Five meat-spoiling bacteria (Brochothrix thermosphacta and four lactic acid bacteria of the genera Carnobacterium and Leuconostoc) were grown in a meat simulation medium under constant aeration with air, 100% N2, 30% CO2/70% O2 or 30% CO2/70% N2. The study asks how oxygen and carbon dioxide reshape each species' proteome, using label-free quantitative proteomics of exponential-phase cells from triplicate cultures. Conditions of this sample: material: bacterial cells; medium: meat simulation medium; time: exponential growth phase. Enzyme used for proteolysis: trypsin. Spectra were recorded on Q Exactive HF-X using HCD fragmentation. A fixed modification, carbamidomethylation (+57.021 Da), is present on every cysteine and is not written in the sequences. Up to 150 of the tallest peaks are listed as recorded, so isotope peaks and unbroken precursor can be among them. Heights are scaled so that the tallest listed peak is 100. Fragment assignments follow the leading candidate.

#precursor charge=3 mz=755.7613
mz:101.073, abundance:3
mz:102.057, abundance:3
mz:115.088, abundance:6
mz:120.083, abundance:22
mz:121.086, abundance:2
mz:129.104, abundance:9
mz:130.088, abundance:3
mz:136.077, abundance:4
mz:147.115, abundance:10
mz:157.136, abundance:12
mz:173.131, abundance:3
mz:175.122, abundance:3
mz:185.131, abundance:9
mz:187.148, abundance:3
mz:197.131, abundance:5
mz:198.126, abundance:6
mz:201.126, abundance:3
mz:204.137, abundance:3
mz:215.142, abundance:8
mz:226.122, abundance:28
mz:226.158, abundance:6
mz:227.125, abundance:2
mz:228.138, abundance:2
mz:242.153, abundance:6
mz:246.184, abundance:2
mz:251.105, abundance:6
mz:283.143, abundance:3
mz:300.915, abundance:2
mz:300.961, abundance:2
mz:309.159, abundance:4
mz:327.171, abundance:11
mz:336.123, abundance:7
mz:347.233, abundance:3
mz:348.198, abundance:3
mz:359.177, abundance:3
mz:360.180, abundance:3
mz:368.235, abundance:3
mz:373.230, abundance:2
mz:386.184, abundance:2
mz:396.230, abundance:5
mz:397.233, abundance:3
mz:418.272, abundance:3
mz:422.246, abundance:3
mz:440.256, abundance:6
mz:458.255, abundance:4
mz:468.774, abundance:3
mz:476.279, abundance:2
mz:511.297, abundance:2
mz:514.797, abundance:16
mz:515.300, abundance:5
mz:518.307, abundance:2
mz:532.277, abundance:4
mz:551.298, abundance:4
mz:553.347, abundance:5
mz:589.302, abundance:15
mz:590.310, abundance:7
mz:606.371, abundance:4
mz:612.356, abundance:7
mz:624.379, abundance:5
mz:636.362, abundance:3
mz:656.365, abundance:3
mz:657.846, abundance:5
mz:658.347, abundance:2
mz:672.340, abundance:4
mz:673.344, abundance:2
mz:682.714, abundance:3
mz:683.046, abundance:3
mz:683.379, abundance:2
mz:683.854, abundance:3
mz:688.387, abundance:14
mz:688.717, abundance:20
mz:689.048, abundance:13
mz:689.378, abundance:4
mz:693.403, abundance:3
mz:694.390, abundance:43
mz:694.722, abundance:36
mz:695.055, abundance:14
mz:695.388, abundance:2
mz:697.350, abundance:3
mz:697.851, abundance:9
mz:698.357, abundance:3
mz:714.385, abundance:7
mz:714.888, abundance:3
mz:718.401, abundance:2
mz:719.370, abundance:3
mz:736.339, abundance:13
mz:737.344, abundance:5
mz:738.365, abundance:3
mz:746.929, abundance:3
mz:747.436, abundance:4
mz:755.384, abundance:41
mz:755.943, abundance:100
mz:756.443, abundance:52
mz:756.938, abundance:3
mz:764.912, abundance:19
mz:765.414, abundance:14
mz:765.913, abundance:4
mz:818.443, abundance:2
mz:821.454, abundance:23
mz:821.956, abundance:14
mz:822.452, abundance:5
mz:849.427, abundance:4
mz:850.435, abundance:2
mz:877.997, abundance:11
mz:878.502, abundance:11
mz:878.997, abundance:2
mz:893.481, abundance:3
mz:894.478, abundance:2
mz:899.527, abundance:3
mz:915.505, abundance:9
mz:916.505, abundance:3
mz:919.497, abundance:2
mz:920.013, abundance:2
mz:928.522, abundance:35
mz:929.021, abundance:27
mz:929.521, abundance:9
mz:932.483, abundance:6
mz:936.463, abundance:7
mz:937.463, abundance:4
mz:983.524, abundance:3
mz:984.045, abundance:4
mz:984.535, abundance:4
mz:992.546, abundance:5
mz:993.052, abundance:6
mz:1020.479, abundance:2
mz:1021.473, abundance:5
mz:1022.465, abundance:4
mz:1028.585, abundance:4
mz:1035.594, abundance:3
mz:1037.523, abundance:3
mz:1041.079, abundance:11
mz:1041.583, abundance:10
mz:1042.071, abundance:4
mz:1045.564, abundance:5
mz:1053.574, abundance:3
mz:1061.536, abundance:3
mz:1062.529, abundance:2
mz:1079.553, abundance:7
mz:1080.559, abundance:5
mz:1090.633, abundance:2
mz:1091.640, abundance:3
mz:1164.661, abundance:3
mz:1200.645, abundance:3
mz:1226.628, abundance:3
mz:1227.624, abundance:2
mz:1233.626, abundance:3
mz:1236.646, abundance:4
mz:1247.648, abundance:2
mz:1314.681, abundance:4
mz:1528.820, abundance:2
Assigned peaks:
ion	m/z
y1 +K	147.115
y4 +TGL	418.272
y7 +DRE	818.443
y8 +P	915.505
y8^2	458.255
y9 +I	1028.585
y9^2	514.797
y11 +GD	1200.645
y12 +N	1314.681
y12^2	657.846
y13^2 +I	714.385
y14 +T	1528.820
y14^2	764.912
y15^2 +I	821.454
y16^2 +L	877.997
y17^2 +T	928.522
y18^2 +Q	992.546
y19^2 +P	1041.079
y19^3	694.390
b2 +IA	185.131
b5 +PQT	511.297
b6 +L	624.379
y1-H2O	129.104
y1-NH3	130.088
y4-NH3^2	201.126
y17-NH3^2	920.013
y18-NH3^2	984.045
b6-H2O	606.371
a2	157.136
int. PQT-H2O	309.159
int. PQT	327.171
int. PQTL	440.256
Imm-Q	101.073
Imm-E	102.057
y9^2 13C	515.300
y12^2 13C	658.347
y19^3 13C	694.722
y19^3 13C2	695.055
y19^3 13C3	695.388
y13^2 13C	714.888
y14^2 13C	765.414
y14^2 13C2	765.913
y15^2 13C	821.956
y15^2 13C2	822.452
y16^2 13C	878.502
y16^2 13C2	878.997
y8 13C	916.505
y17^2 13C	929.021
y17^2 13C2	929.521
y18^2 13C	993.052
y19^2 13C	1041.583
Proposed sequence: IAPQTLITINGDIPDRETGLK
Reliability: high, 99%
Alternative assignments: none
Modified residues: none
Formula: C99H169N27O33
Calculated monoisotopic mass: 2264.2376 Da
Precursor error: +10.8 ppm
Cleavages seen: 14 of 20
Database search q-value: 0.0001
From protein: tRNA-dihydrouridine synthase (RAK27_12265, A0AAW9JUZ8)
Protein positions: 199-219
Measured neutral mass: 2264.262 Da
Probably co-isolated: RNDLIPNLVETVK [z=2] - y2 246.184, y3 347.233, b3 386.184, y4 476.279, b5 612.356, y8 899.527